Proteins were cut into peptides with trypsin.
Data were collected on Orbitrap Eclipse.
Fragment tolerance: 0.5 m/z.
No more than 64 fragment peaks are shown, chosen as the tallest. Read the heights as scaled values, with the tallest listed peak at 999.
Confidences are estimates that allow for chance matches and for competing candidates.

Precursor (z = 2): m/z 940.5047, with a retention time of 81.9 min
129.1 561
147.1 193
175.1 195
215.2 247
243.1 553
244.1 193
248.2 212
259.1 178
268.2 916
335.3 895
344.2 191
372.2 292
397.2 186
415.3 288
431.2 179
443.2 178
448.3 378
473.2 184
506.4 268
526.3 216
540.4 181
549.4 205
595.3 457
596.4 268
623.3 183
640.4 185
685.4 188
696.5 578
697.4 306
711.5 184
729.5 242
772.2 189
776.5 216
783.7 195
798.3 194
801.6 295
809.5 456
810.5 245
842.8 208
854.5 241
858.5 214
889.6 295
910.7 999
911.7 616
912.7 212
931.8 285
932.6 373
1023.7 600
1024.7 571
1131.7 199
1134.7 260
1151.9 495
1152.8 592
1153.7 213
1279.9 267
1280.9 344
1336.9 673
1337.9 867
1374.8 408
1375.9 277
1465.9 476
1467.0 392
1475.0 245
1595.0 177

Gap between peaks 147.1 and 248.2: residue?
Spacing 101.1 -> threonine (T), residue mass 101.0.

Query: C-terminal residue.
Lysine (K).

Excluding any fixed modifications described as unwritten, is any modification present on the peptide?
No, nothing to report.

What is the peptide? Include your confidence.
ATLEEGQQLTLTFISTK, probability 0.99

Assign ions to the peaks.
[(147.1, "y1"), (248.2, "y2"), (335.3, "y3"), (448.3, "y4"), (595.3, "y5"), (696.5, "y6"), (809.5, "y7"), (910.7, "y8"), (1023.7, "y9"), (1151.9, "y10"), (1279.9, "y11"), (640.4, "y11^2"), (1336.9, "y12"), (1465.9, "y13"), (1595.0, "y14"), (798.3, "y14^2"), (854.5, "y15^2"), (415.3, "b4"), (729.5, "b7"), (431.2, "y4-17"), (1134.7, "y10-17"), (268.2, "b3-18"), (397.2, "b4-18"), (526.3, "b5-18"), (711.5, "b7-18"), (931.8, "parent-18^2"), (697.4, "y6 isotope"), (810.5, "y7 isotope"), (911.7, "y8 isotope"), (1467.0, "y13 isotope")]

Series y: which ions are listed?
y1, y2, y3, y4, y5, y6, y7, y8, y9, y10, y11, y12, y13, y14 and y15.

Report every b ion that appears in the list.
b4 and b7.

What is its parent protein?
Micronemal protein 1 (MIC1, O00834), residues 330 to 346.